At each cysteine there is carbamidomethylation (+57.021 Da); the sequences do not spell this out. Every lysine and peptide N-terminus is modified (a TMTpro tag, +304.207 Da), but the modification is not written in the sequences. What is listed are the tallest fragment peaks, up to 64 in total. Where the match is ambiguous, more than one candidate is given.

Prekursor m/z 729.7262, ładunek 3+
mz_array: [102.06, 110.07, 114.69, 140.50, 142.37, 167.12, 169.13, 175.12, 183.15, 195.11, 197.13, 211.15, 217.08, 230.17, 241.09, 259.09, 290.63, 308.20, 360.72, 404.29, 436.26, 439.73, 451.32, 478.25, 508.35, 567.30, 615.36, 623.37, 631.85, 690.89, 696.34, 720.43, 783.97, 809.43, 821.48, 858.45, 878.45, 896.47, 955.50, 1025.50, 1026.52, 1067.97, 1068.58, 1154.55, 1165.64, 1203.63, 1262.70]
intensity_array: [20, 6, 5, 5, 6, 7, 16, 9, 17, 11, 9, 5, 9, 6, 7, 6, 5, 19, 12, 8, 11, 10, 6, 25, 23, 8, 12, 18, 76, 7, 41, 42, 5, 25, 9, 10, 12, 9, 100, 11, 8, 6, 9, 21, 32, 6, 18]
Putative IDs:
* MMELSEEVLTPDGK, probability 0.99
Modifications: only the fixed ones; Molecular formula: C82[13C]14H161N17[15N]4O31S2; Theoretical neutral mass: 2186.1460 Da; Mass error: +4.9 ppm; Share of listed intensity explained: 36%; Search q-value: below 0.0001; Residues whose order the peaks leave open: V8-L9
What each peak is: 102.06 imm. E, 360.72 y4++, 436.26 b1, 451.32 y1, 508.35 y2, 567.30 b2, 623.37 y3, 696.34 b3, 720.43 y4, 809.43 b4, 821.48 y5, 878.45 b5-H2O, 896.47 b5, 1025.50 b6, 1154.55 b7

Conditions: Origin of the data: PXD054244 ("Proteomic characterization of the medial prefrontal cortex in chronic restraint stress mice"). Sampled organism(s): Mus musculus. Sample conditions: material: medial prefrontal cortex. The protease used was trypsin. The data come from Orbitrap Fusion Lumos.